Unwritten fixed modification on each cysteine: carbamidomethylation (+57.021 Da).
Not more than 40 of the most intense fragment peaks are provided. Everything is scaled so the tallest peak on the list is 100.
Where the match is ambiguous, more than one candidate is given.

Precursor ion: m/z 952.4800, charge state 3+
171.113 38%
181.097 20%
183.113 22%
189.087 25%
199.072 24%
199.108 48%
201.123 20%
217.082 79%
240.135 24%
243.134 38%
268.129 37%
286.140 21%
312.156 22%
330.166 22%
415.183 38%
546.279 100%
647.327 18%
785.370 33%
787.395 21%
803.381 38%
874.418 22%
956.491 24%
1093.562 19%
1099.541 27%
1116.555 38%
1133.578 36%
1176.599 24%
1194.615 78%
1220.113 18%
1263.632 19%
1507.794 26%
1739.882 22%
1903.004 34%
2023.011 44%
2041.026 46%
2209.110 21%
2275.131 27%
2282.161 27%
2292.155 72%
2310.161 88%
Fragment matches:
  546.279 y5
  647.327 y6
  1739.882 y16
  1220.113 y22++
  1263.632 y23++
  201.123 b2
  330.166 b3
  803.381 b7
  874.418 b8
  1116.555 b10
  956.491 b17++
  2041.026 b18
  2209.110 b20
  2310.161 b21
  243.134 y2-H2O
  183.113 b2-H2O
  312.156 b3-H2O
  785.370 b7-H2O
  2023.011 b18-H2O
  2292.155 b21-H2O
  2282.161 a21
  171.113 internal LG
  181.097 internal TP-H2O
  189.087 internal TS
  199.072 internal SE-H2O
  199.108 internal TP
  217.082 internal SE
  286.140 internal LGD
  415.183 internal PTSE
Peptide: LSESEKEANKPLGDREKEPATPTSEL, fairly high, 90%
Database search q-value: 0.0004 | Source protein: Small-subunit processome Utp12 domain-containing protein (CELE_T10B5.3, O76407) | Position in protein: 45-70 | Peptide ends: one end was not made by the enzyme | Order not fixed by the main ion series: L1-S2, E5-E7, N9-K10, P11-K17, P19-A20, P22-L26

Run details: Derived from Caenorhabditis elegans. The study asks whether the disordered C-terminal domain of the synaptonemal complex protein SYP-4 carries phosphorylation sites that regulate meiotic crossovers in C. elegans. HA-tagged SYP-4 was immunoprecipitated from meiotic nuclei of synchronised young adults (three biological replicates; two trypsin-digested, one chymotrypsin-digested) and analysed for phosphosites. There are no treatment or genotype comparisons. Conditions of this sample: strain: syp-4::ha(ie29); gfp::cosa-1(meIs8); genotype: HA-tagged SYP-4, GFP-tagged COSA-1; material: meiotic nuclei from germline; time: young adult (48 hours after L1); medium: peptone-enriched nematode growth medium with E. coli OP50; treatment: bait: anti-HA antibody (SYP-4::HA); extract: anti-HA immunoprecipitation, in-gel digestion. Digestion enzyme: chymotrypsin.